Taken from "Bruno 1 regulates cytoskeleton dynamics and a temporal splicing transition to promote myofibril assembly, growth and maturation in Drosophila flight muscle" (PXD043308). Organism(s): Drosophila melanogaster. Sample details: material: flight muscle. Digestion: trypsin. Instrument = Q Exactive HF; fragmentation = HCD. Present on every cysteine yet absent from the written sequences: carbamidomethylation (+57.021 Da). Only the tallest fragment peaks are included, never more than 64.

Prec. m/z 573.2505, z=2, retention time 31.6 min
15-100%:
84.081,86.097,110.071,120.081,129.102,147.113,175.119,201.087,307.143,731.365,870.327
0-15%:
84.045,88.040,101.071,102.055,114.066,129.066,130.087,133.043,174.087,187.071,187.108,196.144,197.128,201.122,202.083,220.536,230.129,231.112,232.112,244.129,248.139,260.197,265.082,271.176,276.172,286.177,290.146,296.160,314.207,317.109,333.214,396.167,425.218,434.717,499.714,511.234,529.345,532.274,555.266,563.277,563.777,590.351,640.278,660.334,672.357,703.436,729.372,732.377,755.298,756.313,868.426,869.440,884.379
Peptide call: FKDDEGFCK
Confidence: near certain
Not ruled out: none in contention
PTMs: only the fixed ones | Elemental formula: C50H72N12O17S | Precursor mass error: +0.5 ppm | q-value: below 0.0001 | Source protein: DNA-binding protein modulo (mod, P13469) | Organism: Drosophila melanogaster | Neutral mass: 1144.486 Da
Annotation: {"E-H2O immonium": 84.045, "K-NH3 immonium": 84.081, "D immonium": 88.040, "E immonium": 102.055, "F immonium": 120.081, "y1-H2O": 129.102, "y1-NH3": 130.087, "C(cam) immonium": 133.043, "y1": 147.113, "b2": 276.172, "y2": 307.143, "y8 2+": 499.714, "y4": 511.234, "y5": 640.278, "y6": 755.298, "y7": 870.327}